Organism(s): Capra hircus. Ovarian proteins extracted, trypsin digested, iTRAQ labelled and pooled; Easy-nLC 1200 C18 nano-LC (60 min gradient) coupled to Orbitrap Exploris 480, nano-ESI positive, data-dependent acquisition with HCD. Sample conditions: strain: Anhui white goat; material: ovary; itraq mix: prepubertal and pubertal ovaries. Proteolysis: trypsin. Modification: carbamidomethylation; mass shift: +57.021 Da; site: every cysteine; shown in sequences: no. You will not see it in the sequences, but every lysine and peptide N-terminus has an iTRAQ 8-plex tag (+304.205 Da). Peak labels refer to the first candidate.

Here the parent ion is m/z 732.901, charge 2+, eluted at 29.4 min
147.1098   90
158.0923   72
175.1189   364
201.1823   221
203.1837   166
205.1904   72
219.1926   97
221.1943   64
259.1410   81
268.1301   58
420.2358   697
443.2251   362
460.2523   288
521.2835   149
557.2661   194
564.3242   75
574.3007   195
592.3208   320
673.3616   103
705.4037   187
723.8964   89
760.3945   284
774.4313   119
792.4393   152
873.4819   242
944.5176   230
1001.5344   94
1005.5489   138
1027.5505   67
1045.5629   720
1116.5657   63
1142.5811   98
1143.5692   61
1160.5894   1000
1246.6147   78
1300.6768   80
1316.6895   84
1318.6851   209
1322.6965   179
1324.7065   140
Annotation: 175.1189 -> y1, 460.2523 -> y4, 574.3007 -> y5, 673.3616 -> y6, 760.3945 -> y7, 873.4819 -> y8, 944.5176 -> y9, 1045.5629 -> y10, 420.2358 -> b1, 521.2835 -> b2, 592.3208 -> b3, 705.4037 -> b4, 792.4393 -> b5, 1005.5489 -> b7, 158.0923 -> y1-17, 259.1410 -> y2-17, 443.2251 -> y4-17, 557.2661 -> y5-17, 1027.5505 -> y10-18, 774.4313 -> b5-18, 564.3242 -> a3, 723.8964 -> precursor-18^2+
First choice: DTAISVNPSTR
Probability correct: 99%
Molecular formula: C54[13C]7H105N18[15N]O22
Monoisotopic mass: 1463.7887 Da
Intensity explained: 64%
Cleavages seen: 8 of 10
Observed mass: 1463.787 Da
Residues the ladder does not order: P8-T10